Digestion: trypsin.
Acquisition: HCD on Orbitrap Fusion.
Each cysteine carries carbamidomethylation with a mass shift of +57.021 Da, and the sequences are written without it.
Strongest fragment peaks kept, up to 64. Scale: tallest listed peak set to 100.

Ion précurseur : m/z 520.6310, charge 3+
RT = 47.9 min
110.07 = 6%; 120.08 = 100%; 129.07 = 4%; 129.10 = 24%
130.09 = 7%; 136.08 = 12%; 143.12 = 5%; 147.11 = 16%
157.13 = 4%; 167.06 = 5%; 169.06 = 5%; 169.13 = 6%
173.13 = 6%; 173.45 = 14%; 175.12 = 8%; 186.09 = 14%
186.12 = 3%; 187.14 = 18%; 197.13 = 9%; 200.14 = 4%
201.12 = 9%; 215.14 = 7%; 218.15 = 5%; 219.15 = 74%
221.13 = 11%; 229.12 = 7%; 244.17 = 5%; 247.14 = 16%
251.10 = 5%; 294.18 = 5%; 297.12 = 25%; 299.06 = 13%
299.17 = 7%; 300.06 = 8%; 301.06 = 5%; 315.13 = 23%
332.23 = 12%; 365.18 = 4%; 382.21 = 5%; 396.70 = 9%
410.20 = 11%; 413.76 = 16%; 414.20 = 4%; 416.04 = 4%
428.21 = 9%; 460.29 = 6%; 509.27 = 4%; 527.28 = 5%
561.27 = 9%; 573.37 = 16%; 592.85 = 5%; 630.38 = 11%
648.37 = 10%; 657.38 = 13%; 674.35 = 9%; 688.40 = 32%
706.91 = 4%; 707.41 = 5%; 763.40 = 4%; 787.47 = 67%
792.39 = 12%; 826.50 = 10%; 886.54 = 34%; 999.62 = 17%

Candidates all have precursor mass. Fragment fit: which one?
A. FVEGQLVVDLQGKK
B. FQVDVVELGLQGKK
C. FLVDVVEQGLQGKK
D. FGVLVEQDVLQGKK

Candidate A: FVEGQLVVDLQGKK. Compare the matched b and y ions: 14 for A, 6 for B, 6 for C and 6 for D.

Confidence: very high, 99%
Peak annotations: 120.08 is immonium F; 129.10 is y1-H2O; 130.09 is y1-NH3; 147.11 is y1; 186.09 is int GQ; 186.12 is int GK; 201.12 is int VE-CO; 219.15 is a2; 229.12 is int VE; 247.14 is b2; 297.12 is int EGQ-H2O; 299.17 is int GQL; 315.13 is int EGQ; 332.23 is y3; 414.20 is int VEGQ; 428.21 is int EGQL; 460.29 is y4; 561.27 is b5; 573.37 is y5; 592.85 is y11++; 648.37 is y12-H2O++; 657.38 is y12++; 674.35 is b6; 688.40 is y6; 706.91 is y13++; 707.41 is y13++ iso1; 787.47 is y7; 886.54 is y8; 999.62 is y9